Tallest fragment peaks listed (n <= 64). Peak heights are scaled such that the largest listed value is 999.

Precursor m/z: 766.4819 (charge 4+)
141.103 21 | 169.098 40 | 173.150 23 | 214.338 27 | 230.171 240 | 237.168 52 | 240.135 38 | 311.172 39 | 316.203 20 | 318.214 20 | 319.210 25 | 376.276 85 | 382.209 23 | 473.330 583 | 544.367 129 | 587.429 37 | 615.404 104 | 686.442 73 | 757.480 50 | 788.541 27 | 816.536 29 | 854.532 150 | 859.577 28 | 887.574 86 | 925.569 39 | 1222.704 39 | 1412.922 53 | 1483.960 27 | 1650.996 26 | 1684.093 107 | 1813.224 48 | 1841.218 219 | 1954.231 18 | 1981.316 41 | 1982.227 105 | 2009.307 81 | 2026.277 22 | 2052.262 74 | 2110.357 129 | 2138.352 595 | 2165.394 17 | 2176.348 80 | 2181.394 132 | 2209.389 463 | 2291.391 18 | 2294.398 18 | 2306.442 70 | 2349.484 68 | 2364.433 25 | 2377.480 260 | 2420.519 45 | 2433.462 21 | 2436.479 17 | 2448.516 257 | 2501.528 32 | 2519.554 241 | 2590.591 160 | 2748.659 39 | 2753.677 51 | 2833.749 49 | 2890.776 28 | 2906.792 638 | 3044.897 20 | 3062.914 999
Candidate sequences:
  [TMT6plex]-K[TMT6plex]TGAAPAK[TMT6plex]AK[TMT6plex]PAEAPAAAAPK[TMT6plex]: 99%
Share of listed intensity explained: 81%; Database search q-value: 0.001; Protein: Dihydrolipoyllysine-residue succinyltransferase component of 2-oxoglutarate dehydrogenase complex, mitochondrial (DLST, P36957); Protein positions: 145-165; Protein's organism: Homo sapiens; Measured neutral mass: 3061.898 Da; Residues whose order the peaks leave open: T2-A4, P6-K8, P11-A12
Annotated peaks: 141.103: AP-CO internal, 169.098: AP internal, 230.171: cleaved tag, 237.168: y2²⁺, 240.135: AAP internal, 311.172: AAPA internal, 376.276: y1, 382.209: PAAAA internal, 473.330: y2, 544.367: y3, 587.429: b1, 615.404: y4, 686.442: y5, 757.480: y6, 788.541: a4, 816.536: b4, 854.532: y7, 859.577: a5, 887.574: b5, 925.569: y8, 1222.704: y11, 1412.922: b8, 1483.960: b9, 1650.996: y13, 1813.224: a10, 1841.218: b10, 1981.316: a12, 2009.307: b12, 2110.357: a13, 2138.352: b13, 2176.348: y16, 2181.394: a14, 2209.389: b14, 2306.442: b15, 2349.484: a16, 2377.480: b16, 2420.519: a17, 2448.516: b17, 2501.528: b18-H2O, 2519.554: b18, 2590.591: b19, 3062.914: prec

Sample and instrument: The sample was prepared from Homo sapiens. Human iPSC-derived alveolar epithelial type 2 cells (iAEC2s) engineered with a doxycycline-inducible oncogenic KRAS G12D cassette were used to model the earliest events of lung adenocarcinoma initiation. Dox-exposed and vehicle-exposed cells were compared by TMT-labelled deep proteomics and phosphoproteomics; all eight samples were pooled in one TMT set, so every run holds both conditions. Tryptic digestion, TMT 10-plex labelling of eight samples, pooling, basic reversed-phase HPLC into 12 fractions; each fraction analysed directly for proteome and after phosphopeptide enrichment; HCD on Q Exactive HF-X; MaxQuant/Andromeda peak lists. Experimental condition: strain: iPSC line with NKX2-1 GFP and SFTPC tdTomato reporters; material: iPSC-derived alveolar epithelial type 2 cells; genotype: doxycycline-inducible KRAS G12D in AAVS1; extract: whole proteome; tmt mix: doxycycline vs vehicle. Digestion was done with trypsin. Acquisition was done on Q Exactive HF-X. Peaks come from MaxQuant's processed lists, in which most multiply charged fragments are given as 1+.